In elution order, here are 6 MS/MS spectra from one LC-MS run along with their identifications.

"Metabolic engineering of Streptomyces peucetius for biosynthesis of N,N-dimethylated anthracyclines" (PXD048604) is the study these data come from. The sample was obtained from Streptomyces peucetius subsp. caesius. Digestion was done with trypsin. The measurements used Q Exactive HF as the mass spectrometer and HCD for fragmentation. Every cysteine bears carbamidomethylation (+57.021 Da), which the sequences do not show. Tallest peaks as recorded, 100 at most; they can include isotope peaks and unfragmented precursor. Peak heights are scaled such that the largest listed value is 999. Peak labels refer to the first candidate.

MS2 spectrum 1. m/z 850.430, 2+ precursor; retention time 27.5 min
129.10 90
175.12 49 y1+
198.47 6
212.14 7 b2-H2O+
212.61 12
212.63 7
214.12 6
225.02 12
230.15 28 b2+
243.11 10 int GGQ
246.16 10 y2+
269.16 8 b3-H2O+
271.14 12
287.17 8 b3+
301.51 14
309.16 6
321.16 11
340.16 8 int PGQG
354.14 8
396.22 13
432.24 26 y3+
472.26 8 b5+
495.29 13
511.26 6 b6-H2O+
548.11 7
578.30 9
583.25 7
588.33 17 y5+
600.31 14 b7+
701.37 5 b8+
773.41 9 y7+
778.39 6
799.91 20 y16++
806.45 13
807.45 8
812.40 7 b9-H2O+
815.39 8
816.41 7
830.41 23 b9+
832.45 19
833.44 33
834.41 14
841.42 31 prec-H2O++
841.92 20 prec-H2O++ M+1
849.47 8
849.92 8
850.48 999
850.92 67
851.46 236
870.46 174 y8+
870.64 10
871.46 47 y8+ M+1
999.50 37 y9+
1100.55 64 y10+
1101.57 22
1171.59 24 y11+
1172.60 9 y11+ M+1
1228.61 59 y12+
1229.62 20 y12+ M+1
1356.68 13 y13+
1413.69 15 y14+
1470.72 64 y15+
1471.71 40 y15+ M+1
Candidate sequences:
1. TKGGQGATEPGQGVWAR: 99%
Bond coverage: 14 of 16
Protein: Peptide chain release factor 1 (prfA, A0ABY6ICG0)
Taxon: Streptomyces peucetius

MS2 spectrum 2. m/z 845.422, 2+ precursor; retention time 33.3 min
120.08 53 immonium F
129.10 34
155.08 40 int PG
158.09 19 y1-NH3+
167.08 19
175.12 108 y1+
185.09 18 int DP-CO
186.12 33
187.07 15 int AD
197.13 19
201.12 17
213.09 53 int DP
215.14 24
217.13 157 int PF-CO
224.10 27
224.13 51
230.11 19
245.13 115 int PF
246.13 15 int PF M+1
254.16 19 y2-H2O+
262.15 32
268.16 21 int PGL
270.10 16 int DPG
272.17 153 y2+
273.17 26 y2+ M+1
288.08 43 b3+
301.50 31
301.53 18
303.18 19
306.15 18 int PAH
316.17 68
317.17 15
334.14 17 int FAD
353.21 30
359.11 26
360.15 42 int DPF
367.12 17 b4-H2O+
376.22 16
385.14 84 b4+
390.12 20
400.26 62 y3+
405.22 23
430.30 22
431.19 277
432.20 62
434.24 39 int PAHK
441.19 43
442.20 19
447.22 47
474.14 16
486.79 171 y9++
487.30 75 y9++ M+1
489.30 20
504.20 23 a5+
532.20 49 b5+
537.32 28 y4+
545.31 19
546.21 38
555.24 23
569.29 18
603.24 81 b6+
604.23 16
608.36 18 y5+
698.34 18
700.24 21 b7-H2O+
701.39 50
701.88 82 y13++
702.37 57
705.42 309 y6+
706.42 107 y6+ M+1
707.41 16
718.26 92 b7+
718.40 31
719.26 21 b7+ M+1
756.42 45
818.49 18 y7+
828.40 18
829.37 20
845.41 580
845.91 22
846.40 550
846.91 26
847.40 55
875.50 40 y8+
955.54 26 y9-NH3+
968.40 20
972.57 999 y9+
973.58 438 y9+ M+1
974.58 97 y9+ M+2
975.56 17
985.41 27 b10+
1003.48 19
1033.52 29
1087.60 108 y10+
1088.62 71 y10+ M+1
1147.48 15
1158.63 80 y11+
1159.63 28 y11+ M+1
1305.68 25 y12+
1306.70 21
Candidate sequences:
1. GDDPFADPGLPAHKPR: 99%
Bond coverage: 13 of 15
Protein: Cytochrome bc1 complex Rieske iron-sulfur subunit (OGH68_09435, A0ABY6I6T7)
Taxon: Streptomyces peucetius

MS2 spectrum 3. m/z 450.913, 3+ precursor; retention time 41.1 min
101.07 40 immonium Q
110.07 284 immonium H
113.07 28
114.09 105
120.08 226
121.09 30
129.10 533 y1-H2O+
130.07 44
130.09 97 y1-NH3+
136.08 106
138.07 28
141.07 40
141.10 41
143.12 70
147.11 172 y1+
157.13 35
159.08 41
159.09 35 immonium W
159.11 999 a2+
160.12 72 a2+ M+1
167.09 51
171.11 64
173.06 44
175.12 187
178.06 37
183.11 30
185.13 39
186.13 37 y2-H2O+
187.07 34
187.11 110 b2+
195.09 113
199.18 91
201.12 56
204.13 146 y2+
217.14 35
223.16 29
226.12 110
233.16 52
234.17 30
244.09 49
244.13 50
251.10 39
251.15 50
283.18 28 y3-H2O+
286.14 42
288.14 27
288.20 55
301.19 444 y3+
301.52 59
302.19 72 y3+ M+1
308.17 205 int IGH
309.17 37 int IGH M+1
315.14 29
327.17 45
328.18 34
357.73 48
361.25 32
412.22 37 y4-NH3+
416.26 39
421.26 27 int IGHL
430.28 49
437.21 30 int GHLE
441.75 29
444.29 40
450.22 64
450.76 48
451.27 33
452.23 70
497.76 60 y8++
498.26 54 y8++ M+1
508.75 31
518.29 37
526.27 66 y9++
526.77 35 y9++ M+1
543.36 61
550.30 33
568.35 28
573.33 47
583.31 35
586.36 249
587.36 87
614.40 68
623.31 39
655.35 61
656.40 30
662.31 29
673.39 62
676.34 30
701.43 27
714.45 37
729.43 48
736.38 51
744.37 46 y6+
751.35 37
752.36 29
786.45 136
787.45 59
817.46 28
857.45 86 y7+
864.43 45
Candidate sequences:
1. SVIGHLEWQPGK: 99%
Bond coverage: 8 of 11
Protein: Peptidoglycan-binding protein (OGH68_02520, A0ABY6I114)
Taxon: Streptomyces peucetius

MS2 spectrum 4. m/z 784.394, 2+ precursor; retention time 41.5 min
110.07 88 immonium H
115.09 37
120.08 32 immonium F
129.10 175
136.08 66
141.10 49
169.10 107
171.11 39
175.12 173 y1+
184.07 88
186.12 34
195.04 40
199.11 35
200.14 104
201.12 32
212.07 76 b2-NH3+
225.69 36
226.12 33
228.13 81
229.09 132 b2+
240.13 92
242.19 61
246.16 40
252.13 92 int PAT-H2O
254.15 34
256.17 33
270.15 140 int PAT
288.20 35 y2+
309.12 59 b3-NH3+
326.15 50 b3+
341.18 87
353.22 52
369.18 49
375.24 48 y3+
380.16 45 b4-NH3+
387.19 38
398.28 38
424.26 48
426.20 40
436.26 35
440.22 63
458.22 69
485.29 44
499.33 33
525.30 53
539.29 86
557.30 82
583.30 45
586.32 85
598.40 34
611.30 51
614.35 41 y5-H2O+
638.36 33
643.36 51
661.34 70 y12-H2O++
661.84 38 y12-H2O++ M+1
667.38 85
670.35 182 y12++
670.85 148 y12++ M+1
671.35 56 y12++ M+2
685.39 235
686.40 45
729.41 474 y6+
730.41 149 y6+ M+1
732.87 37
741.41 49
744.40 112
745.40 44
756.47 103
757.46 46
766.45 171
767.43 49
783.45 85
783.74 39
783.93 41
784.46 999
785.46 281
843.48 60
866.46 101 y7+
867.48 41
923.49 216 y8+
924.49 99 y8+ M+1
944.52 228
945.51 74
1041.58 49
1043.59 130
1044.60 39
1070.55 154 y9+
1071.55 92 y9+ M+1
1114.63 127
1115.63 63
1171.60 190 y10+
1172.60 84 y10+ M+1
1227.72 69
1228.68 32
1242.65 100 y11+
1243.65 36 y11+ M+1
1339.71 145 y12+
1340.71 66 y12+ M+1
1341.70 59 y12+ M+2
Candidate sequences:
1. NNPATFGHPAWSLR: 99%
Bond coverage: 10 of 13
Protein: DUF962 domain-containing protein (OGH68_05680, A0ABY6I1Z6)
Taxon: Streptomyces peucetius

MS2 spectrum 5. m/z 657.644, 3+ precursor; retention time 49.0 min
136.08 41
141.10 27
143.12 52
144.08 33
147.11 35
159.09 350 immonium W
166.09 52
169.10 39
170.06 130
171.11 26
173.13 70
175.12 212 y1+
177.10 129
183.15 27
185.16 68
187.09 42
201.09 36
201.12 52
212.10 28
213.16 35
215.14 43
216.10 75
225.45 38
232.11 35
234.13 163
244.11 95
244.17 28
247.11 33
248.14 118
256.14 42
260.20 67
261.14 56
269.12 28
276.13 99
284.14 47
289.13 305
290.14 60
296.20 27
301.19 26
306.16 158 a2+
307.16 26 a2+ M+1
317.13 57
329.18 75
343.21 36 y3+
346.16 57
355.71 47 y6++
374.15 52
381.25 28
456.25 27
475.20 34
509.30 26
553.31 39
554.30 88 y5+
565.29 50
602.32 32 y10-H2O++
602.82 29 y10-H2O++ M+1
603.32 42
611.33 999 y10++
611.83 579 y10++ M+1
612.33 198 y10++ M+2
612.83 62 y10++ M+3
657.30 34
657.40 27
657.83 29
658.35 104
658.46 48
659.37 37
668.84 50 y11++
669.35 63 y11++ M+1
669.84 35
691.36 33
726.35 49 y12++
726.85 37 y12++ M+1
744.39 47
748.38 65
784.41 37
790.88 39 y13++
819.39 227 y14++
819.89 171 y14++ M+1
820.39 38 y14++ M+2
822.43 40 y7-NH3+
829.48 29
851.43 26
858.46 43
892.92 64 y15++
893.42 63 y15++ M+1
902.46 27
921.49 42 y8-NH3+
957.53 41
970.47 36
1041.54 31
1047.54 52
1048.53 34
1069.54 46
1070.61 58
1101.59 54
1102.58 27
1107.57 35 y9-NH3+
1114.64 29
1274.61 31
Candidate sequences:
1. WFGEDDPWVERPNPAR: 99%
Bond coverage: 10 of 15

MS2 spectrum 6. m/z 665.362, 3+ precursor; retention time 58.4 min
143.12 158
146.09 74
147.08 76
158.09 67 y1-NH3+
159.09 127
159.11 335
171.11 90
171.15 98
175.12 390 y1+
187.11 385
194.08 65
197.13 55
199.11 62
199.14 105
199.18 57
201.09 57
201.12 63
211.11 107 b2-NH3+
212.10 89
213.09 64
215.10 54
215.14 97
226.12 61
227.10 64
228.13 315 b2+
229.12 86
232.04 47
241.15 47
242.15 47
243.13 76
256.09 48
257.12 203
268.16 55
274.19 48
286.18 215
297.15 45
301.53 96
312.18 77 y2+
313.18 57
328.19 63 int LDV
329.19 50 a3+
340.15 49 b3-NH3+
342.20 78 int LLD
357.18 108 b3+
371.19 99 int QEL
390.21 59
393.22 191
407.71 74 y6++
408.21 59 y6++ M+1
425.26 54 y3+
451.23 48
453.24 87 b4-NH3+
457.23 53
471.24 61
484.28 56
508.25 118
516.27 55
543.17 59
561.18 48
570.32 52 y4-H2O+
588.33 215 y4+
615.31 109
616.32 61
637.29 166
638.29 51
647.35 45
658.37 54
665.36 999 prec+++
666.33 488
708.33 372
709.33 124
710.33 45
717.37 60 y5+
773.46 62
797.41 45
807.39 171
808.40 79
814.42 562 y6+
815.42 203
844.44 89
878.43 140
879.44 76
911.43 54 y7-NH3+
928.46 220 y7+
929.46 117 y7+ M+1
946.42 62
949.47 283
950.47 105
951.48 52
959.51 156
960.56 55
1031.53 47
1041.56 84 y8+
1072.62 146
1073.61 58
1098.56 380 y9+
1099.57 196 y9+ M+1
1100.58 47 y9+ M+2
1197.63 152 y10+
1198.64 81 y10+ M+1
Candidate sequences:
1. VQELLDVVGLNPEYIHR: 99%
Bond coverage: 12 of 16